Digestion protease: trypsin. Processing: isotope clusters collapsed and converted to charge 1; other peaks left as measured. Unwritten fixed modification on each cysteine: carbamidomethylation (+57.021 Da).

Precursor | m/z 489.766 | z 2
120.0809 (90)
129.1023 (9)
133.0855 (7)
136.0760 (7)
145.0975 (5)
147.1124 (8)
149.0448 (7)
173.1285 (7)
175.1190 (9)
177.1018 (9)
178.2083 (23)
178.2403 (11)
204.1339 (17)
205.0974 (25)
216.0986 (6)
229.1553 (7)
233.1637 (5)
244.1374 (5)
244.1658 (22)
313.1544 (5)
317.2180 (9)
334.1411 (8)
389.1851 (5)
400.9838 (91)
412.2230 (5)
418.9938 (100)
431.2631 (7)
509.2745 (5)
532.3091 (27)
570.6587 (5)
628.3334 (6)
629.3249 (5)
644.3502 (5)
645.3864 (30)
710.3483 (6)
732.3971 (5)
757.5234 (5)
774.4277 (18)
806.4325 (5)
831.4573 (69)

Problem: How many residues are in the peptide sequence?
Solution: 9 amino acid residues.

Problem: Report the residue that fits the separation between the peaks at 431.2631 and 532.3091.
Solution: The residue mass of threonine (T) is 101.0477, which matches the gap of 101.0460.

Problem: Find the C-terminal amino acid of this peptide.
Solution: Lysine (K).

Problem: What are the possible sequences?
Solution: {"FGELTNIGK": "confident"}

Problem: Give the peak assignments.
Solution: {"imm(F)": 120.0809, "y1-H2O": 129.1023, "y1": 147.1124, "a2": 177.1018, "y2": 204.1339, "b2": 205.0974, "TN internal": 216.0986, "y3": 317.2180, "b3": 334.1411, "y4": 431.2631, "y5": 532.3091, "y6": 645.3864, "y7": 774.4277, "y8": 831.4573}

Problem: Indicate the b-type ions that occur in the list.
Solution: b2 and b3.

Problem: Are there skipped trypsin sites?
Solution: It has none.